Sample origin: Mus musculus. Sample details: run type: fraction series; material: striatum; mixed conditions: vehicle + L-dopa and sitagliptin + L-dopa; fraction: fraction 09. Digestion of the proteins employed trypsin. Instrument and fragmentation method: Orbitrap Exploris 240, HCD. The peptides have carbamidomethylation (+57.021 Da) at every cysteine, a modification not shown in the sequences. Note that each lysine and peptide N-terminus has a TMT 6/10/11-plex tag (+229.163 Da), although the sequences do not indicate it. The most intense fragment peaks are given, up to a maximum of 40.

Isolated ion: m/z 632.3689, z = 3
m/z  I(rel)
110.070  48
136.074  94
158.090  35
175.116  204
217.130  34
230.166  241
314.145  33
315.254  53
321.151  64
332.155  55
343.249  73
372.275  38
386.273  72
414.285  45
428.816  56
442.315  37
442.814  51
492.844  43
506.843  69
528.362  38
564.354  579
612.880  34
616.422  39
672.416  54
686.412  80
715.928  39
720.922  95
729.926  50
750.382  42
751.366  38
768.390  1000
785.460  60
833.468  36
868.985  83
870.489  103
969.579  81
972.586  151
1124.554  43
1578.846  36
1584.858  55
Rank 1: LAKLQDPFSVYR, 0.99
Molecular formula: C83[13C]8H145N19[15N]2O22
Monoisotopic mass: 1894.1082 Da
Mass error: -12.3 ppm
Intensity explained: 75%
Bonds covered: 10 of 11
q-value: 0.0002
From protein: Succinate dehydrogenase [ubiquinone] iron-sulfur subunit, mitochondrial (Sdhb, Q9CQA3)
Species: Mus musculus
Neutral mass: 1894.085 Da
Interpreted peaks:
y6: 768.390
b6++: 564.354
tag ion: 230.166
y1: 175.116
b9-H2O++: 720.922
imm(Y): 136.074
b8++: 686.412
b1: 343.249
b3++: 386.273
b5++: 506.843
y2-NH3: 321.151
int PFS: 332.155
a1: 315.254
b4++: 442.814
b9++: 729.926
b2: 414.285
y9: 1124.554
y6-H2O: 750.382
y6-NH3: 751.366
y1-NH3: 158.090
b7++: 612.880
int PFS-H2O: 314.145